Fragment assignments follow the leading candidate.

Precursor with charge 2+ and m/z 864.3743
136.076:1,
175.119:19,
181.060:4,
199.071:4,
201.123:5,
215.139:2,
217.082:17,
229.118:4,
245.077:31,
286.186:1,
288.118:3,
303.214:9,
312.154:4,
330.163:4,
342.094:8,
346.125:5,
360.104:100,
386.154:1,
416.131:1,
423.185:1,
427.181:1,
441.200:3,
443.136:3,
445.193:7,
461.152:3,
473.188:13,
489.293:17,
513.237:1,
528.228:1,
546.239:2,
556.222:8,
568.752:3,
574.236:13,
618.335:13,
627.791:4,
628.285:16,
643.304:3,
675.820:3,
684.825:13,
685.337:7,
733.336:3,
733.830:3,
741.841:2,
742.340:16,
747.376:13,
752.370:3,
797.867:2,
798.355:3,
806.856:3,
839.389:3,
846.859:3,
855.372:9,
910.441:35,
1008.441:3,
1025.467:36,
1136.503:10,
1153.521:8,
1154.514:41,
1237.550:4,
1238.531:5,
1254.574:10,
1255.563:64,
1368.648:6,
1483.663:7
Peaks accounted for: 175.119 [y1 +R], 303.214 [y2 +K], 489.293 [y3 +W], 618.335 [y4 +E], 747.376 [y5 +E], 910.441 [y6 +Y], 1025.467 [y7 +D], 513.237 [y7++], 1154.514 [y8 +Q(deam)], 1255.563 [y9 +T], 628.285 [y9++], 1368.648 [y10 +L], 684.825 [y10++], 1483.663 [y11 +D], 742.340 [y11++], 806.856 [y12++ +E], 245.077 [b2 +DE], 360.104 [b3 +D], 473.188 [b4 +L], 574.236 [b5 +T], 286.186 [y2-NH3], 1008.441 [y7-NH3], 1136.503 [y8-H2O], 568.752 [y8-H2O++], 1237.550 [y9-H2O], 1238.531 [y9-NH3], 675.820 [y10-H2O++], 733.336 [y11-H2O++], 733.830 [y11-NH3++], 798.355 [y12-NH3++], 342.094 [b3-H2O], 556.222 [b5-H2O], 217.082 [a2], 445.193 [a4], 546.239 [a5], 855.372 [precursor-H2O++], 201.123 [internal-DL-CO], 215.139 [internal-LT], 229.118 [internal-DL], 312.154 [internal-DLT-H2O], 330.163 [internal-DLT], 346.125 [internal-TQ(deam)D], 136.076 [imm. Y]
Rank 1: DEDLTQ(deam)DYEEWKR
Assignment confidence: 0.99
PTMs: deamidation on Q6; Formula: C74H106N18O30; Matched intensity: 89%; Protein: Origin recognition complex subunit 6 (ORC6, Q9Y5N6); Species: Homo sapiens; Neutral mass: 1726.734 Da; Residues whose order the peaks leave open: none

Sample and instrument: Derived from Homo sapiens. Digestion: trypsin. Fragmentation was done with HCD.